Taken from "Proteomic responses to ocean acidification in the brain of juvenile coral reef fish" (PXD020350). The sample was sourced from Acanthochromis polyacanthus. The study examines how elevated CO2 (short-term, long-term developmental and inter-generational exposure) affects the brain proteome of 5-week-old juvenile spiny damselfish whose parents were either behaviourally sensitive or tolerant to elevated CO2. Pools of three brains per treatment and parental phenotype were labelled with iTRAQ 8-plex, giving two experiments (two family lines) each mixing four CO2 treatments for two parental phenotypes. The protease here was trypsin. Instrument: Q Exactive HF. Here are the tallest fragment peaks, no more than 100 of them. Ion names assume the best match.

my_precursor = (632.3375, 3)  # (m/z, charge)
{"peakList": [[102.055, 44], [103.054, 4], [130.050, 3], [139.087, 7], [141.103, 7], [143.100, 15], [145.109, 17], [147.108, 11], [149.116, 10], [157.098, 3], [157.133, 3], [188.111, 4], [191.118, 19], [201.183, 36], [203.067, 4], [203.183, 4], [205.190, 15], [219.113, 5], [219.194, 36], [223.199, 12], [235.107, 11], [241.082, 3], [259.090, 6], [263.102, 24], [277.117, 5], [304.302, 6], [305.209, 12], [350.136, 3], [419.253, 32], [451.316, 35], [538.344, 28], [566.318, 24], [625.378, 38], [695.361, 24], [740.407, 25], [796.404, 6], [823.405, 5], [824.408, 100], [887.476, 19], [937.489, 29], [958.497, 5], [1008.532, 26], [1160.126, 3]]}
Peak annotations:
y1	451.316
y2	538.344
y3	625.378
y4	740.407
y5	887.476
y6	958.497
b1	419.253
b2	566.318
b3	695.361
b4	824.408
b5	937.489
b6	1008.532
a4	796.404
AF-CO internal	191.118
DS internal	203.067
AF internal	219.113
FD-CO internal	235.107
EE-H2O internal	241.082
EE internal	259.090
FD internal	263.102
FE internal	277.117
imm E	102.055
whole tag	305.209
ID: (+304.21)-NFEEIAFDSSK(+304.21)
Estimated confidence: 0.99
Close rivals: none
Explained intensity: 72%
Source protein: Protein disulfide-isomerase (A0A3Q1E912)
Position in protein: 375-385
Taxon: Acanthochromis polyacanthus
Observed mass: 1893.991 Da
Order not fixed by the main ion series: none